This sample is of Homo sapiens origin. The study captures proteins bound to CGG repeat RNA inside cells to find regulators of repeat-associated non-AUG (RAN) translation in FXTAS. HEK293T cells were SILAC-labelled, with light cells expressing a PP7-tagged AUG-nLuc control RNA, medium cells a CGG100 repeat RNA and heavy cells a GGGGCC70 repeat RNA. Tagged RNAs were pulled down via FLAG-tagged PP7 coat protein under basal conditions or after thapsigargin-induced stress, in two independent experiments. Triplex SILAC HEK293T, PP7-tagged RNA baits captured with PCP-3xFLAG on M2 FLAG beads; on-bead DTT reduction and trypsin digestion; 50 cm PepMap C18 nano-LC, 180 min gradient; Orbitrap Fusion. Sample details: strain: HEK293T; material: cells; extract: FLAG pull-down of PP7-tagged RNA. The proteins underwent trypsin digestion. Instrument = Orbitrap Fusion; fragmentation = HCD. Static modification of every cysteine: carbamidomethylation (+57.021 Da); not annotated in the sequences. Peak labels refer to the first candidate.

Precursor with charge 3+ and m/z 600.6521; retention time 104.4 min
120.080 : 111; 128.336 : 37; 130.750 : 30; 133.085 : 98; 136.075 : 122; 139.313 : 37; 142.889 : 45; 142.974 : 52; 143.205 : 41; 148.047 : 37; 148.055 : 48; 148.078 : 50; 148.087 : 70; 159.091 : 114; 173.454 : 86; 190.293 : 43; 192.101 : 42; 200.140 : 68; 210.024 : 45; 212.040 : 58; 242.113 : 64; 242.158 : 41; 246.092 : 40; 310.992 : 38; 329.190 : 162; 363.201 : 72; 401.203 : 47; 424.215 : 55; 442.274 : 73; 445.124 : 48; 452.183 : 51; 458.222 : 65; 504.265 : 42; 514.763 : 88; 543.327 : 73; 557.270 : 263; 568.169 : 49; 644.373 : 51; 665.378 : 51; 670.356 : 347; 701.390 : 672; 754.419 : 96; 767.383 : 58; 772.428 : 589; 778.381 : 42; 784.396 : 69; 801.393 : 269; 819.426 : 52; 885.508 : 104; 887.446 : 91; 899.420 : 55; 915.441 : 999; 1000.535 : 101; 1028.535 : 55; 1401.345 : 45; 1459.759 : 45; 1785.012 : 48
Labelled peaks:
120.080  imm F
242.158  y2
246.092  int. MN
329.190  y3
401.203  b6^2
442.274  y4
458.222  b7^2
514.763  b8^2
543.327  y5
557.270  b4
644.373  y6
670.356  b5
701.390  y7
754.419  y8-H2O
772.428  y8
801.393  b6
885.508  y9
887.446  a7
915.441  b7
1028.535  b8
Sequence: FR[Label:13C(6)15N(4)]QDLMNIAGTTLSSK[Label:13C(6)15N(2)]
Match confidence: 0.99
Close rivals: none close
Elemental formula: C64[13C]12H128N16[15N]6O25S
Monoisotopic mass: 1798.9366 Da
Precursor error: -1.2 ppm
Cleavages seen: 11 of 15
Protein: T-complex protein 1 subunit beta (CCT2, P78371)
Protein's organism: Homo sapiens
Neutral mass: 1798.934 Da
Stretches of unproven order: F1-D4, S15-K16